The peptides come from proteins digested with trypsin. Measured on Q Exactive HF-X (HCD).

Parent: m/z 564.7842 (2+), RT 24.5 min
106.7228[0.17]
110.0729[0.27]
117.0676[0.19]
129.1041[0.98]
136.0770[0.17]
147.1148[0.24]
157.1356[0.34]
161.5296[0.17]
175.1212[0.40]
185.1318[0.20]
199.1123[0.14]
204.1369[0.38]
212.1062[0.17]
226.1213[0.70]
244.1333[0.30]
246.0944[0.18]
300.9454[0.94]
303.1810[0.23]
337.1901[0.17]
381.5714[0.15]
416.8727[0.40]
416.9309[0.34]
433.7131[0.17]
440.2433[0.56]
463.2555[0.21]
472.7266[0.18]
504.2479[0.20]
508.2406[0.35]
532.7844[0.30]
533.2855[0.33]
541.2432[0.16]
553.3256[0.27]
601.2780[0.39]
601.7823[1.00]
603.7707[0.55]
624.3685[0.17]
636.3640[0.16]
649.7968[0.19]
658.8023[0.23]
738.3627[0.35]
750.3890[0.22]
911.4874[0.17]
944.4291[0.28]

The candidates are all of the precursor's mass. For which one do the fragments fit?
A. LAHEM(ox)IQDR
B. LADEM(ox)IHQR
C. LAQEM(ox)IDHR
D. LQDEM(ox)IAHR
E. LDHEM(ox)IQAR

Chosen: B (LADEM(ox)IHQR).

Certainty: 0.99
Peak assignments:
- imm H, 110.0729
- a2, 157.1356
- y1, 175.1212
- b2, 185.1318
- y2, 303.1810
- y3, 440.2433
- y7 2+, 472.7266
- y8 2+, 508.2406
- precursor-CH4SO 2+, 532.7844
- precursor-CH4SO 2+ isotope, 533.2855
- y4, 553.3256
- y5-CH4SO, 636.3640
- y7, 944.4291